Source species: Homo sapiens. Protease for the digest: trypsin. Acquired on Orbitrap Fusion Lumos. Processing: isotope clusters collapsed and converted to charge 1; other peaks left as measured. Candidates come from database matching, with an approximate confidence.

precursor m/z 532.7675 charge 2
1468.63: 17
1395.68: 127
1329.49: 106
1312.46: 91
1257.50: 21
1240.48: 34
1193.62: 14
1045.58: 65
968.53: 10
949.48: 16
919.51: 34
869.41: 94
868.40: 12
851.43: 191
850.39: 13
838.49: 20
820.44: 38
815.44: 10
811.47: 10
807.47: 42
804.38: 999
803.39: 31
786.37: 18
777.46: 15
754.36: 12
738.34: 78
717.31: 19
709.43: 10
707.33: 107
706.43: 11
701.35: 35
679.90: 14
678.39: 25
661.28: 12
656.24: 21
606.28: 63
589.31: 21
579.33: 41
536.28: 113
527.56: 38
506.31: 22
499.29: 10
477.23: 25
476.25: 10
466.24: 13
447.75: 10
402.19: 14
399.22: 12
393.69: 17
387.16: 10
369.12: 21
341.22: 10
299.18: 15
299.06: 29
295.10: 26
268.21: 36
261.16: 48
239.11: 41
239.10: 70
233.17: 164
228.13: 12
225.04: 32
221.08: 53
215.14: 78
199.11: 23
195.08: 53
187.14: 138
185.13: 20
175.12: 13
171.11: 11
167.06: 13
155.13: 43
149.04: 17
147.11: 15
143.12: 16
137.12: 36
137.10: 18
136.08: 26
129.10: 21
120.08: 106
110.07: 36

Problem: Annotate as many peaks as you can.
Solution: 120.08 = imm(F) | 136.08 = imm(Y) | 185.13 = y1 | 233.17 = a2 | 261.16 = b2 | 393.69 = y6-H2O(2+) | 477.23 = y3 | 606.28 = y4 | 707.33 = y5 | 786.37 = y6-H2O | 804.38 = y6

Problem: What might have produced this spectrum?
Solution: FLPTEYER[Label:13C(6)15N(4)] (confident, 99%)

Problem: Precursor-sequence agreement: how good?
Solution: theoretical_mz=532.7680; error=-0.9 ppm.

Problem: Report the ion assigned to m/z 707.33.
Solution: The peak at m/z 707.33 is y5: the last 5 residues (TEYER), charge 1+.

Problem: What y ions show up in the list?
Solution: y1, y3, y4, y5 and y6.

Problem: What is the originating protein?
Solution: Formin-like protein 1 (FMNL1, O95466), residues 755 to 762.